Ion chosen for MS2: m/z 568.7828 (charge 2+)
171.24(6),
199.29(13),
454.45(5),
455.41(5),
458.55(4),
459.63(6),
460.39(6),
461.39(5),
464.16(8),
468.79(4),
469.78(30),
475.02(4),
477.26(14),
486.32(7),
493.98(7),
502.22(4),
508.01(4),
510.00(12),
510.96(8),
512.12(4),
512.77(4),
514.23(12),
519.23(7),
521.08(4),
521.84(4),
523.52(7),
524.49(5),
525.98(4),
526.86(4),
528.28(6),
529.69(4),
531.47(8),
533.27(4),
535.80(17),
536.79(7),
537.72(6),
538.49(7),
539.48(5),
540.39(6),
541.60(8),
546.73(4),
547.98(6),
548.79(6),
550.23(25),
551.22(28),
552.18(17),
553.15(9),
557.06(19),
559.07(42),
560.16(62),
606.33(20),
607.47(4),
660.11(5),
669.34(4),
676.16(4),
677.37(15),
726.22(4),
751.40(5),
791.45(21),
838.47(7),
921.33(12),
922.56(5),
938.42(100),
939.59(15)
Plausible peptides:
1. VVFNAENSEK, probability 0.99
Modified residues: none; Chemical formula: C49H77N13O18; Calculated monoisotopic mass: 1135.5510 Da; Intensity explained: 45%; Precursor neutral mass: 1135.551 Da
Annotation:
- 171.24: a2
- 199.29: b2
- 460.39: b4
- 469.78: y8²⁺
- 477.26: y4
- 514.23: b5-NH3
- 531.47: b5
- 560.16: precursor-H2O²⁺
- 606.33: y5
- 607.47: y5+i
- 677.37: y6
- 791.45: y7
- 938.42: y8
- 939.59: y8+i

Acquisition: Species listed for the study: Bathymodiolus thermophilus and Bathymodiolus azoricus. Recorded for this sample: material: gill tissue. The sample was digested using trypsin. Fragment m/z values are accurate only to about 0.5.